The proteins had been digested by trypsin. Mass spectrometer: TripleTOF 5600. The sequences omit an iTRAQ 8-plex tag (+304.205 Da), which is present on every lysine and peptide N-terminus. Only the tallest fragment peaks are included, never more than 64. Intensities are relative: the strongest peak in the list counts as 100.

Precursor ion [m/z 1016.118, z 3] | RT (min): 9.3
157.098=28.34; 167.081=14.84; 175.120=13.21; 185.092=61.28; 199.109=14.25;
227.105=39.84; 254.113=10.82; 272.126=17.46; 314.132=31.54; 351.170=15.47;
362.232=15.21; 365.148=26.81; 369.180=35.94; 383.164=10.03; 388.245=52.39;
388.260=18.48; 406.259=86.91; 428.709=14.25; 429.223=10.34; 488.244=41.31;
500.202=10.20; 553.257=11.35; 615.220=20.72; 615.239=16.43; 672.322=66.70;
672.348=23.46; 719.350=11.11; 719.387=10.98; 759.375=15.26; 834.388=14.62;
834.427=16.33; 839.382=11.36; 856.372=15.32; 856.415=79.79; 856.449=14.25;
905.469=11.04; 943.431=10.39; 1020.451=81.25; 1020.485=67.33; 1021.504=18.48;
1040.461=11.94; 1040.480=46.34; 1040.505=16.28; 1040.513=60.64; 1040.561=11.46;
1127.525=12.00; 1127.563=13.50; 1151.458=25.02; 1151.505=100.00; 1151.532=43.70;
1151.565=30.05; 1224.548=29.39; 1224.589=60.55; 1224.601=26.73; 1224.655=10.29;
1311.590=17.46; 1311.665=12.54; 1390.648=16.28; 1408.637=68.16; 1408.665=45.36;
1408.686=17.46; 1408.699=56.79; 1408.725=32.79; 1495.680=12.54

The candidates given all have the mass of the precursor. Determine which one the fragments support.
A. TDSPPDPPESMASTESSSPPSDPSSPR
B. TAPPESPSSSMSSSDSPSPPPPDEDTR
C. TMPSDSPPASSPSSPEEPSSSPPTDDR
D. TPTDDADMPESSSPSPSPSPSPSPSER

The answer is D.

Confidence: 99%
Identified fragments:
175.12  y1
254.11  internal-SSP-H2O
272.13  internal-SSP
314.13  internal-PTD
406.26  b1
428.71  y8++
488.24  y4
500.20  internal-PTDDA
553.26  internal-PSPSPS
672.32  y6
719.39  b4
759.38  y7
834.43  b5
839.38  y8-NH3
856.42  y8
905.47  b6
943.43  y9
1020.49  b7
1040.51  y10
1127.53  y11
1151.53  b8
1224.59  y12
1390.65  y14-H2O
1408.67  y14
1495.68  y15